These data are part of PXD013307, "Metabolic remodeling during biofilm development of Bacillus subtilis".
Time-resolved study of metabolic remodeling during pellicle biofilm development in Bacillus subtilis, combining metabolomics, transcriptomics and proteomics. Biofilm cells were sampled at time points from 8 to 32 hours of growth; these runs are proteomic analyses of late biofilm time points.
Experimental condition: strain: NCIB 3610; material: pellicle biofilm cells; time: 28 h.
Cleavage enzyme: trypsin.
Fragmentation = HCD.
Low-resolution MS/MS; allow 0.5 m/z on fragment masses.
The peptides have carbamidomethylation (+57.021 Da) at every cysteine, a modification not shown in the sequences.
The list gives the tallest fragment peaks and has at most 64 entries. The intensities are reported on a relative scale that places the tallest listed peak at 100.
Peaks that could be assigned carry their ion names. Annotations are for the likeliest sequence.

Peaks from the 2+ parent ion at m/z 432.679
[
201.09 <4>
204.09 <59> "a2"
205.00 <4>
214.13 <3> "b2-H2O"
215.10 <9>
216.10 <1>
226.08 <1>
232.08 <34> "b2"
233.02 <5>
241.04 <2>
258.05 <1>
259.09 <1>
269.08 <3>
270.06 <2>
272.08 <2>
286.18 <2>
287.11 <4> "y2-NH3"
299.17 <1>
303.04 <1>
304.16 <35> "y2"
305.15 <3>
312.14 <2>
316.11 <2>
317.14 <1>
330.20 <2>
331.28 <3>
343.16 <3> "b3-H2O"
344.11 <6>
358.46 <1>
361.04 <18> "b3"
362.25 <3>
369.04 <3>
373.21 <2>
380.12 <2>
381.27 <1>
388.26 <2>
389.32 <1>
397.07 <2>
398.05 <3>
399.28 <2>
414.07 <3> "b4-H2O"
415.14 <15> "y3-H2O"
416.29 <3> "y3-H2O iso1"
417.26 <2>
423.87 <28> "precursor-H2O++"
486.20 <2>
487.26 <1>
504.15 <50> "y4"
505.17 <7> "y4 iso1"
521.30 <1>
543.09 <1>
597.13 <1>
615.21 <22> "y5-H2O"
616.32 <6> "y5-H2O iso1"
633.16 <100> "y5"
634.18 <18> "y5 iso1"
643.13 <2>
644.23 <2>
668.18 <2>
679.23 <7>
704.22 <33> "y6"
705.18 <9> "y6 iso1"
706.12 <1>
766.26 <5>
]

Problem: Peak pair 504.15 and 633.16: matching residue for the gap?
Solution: Subtraction gives 129.01, which matches the residue mass of glutamate (E) (129.04).

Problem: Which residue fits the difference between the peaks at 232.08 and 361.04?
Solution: The gap equals 128.96 and corresponds to glutamate (E), which has a residue mass of 129.04.

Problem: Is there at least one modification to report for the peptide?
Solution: No, nothing to report.

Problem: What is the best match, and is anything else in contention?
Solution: CAEAEER
Estimated probability: 99%
Could also be: none found

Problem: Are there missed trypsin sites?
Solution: The peptide contains none.

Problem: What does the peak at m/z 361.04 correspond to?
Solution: The ion b3 accounts for m/z 361.04: the first 3 residues (CAE), charge 1+.

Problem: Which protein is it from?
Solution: Isochorismate synthase DhbC (dhbC, P45744), residues 353 to 359.

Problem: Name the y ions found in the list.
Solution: y2, y4, y5 and y6.